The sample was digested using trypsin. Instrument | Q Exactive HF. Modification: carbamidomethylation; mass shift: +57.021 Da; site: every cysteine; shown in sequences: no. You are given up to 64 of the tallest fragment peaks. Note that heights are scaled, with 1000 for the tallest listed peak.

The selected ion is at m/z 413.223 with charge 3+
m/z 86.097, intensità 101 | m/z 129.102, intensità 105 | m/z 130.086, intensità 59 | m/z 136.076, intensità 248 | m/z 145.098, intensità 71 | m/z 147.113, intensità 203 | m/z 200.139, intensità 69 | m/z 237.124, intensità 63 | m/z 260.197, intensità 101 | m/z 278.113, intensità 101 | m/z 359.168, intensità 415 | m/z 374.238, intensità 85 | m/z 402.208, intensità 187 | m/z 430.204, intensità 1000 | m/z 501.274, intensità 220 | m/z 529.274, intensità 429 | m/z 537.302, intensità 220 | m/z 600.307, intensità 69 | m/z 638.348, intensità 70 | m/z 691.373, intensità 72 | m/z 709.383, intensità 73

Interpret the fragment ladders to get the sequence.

A precursor at m/z 413.223 with charge 3+ means a neutral mass of 1236.647 Da.

The y ions, taken from the C-terminus, build up from water plus a proton (19.018):
y1 147.113: +128.095 = K
y2 260.197: +113.084 = L/I
y3 374.238: +114.041 = N
y4 537.302: +163.064 = Y
y5 638.348: +101.046 = T
y6 709.383: +71.035 = A
Going from the last y ion to the whole peptide (MH+): 528.27 = a gap, left open

In the b series, reading runs from the N-terminus and begins at a proton (1.007):
b(n) 359.168: +358.161 = a gap, left open
b(n) 430.204: +71.036 = A
b(n) 529.274: +99.070 = V
b(n) 600.307: +71.033 = A

That gives [gap 358.161]AVATYNLK; these steps do not settle the rest. Mass does not tell L from I, so L stands for either.

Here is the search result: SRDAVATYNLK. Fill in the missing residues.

The gap of 358.161 is SRD, calculated 358.160.
Total: 1236.646 Da calculated, 1236.647 Da from the precursor.

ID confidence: confident
Peaks accounted for:
430.204  b4
529.274  b5
359.168  b3
136.076  Y immonium
501.274  a5
537.302  y4
147.113  y1
402.208  a4
129.102  y1-18
260.197  y2
278.113  int(YN)
86.097  L/I immonium
374.238  y3
709.383  y6
691.373  y6-18
638.348  y5
600.307  b6
130.086  y1-17